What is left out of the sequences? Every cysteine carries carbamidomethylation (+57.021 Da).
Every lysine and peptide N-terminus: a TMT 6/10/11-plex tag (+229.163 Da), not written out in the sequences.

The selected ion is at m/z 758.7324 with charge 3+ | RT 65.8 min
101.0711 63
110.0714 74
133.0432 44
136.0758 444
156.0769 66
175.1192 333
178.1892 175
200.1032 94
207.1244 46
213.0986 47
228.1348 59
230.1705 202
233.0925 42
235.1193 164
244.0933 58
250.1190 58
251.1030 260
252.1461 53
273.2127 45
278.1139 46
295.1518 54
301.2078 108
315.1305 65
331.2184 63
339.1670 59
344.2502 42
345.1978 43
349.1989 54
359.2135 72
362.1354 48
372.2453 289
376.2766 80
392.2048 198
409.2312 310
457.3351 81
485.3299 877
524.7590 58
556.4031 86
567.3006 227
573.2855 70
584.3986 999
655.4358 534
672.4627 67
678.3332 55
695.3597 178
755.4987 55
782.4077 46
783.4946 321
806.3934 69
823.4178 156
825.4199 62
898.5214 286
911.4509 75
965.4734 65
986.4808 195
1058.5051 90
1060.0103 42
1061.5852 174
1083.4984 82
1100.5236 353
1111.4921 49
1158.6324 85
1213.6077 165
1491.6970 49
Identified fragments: y_1+ at 175.1192; y_3+ at 409.2312; y_5+ at 567.3006; y_6+ at 695.3597; y_7+ at 823.4178; y_8+ at 986.4808; y_9+ at 1100.5236; y_10+ at 1213.6077; y_12+ at 1491.6970; b_1+ at 301.2078; b_2+ at 372.2453; b_3+ at 485.3299; b_4+ at 584.3986; b_5+ at 655.4358; b_6+ at 783.4946; b_7+ at 898.5214; b_8+ at 1061.5852; y_2-NH3+ at 295.1518; y_3-NH3+ at 392.2048; y_6-NH3+ at 678.3332; y_7-NH3+ at 806.3934; y_9-NH3+ at 1083.4984; a_1+ at 273.2127; a_2+ at 344.2502; a_3+ at 457.3351; a_4+ at 556.4031; a_6+ at 755.4987; int(AQ) at 200.1032; int(PH-CO) at 207.1244; int(IN) at 228.1348; int(PH) at 235.1193; int(QN[+0.9840]) at 244.0933; int(NY-CO) at 250.1190; int(NY) at 278.1139; int(AQN[+0.9840]) at 315.1305; immonium Q at 101.0711; immonium H at 110.0714; immonium Y at 136.0758; intact tag at 230.1705
Putative IDs:
1. AALVAQN[+0.9840]YINYQQGTPHR (prob. 99%)
Elemental formula: C98[13C]4H157N28[15N]O30; Calculated mass: 2273.1756 Da; Precursor mass error: -0.1 ppm; Matched intensity: 81%; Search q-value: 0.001; Taxon: Homo sapiens; Precursor neutral mass: 2273.175 Da; Order not shown by the fragments: G14-T15, P16-H17

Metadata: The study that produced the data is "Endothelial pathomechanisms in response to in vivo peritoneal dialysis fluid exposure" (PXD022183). The biological source of the sample is Homo sapiens. The study examines how exposure to conventional glucose-based peritoneal dialysis fluid changes the proteome of peritoneal vascular endothelium. Omental arterioles were micro-dissected from biopsies of children on peritoneal dialysis and of age-matched controls with normal renal function, then compared by TMT multiplexed proteomics; a parallel in vitro endothelial cell model tested dialysis fluid with and without alanyl-glutamine. The digest was prepared with trypsin. Instrument = Q Exactive; fragmentation = HCD.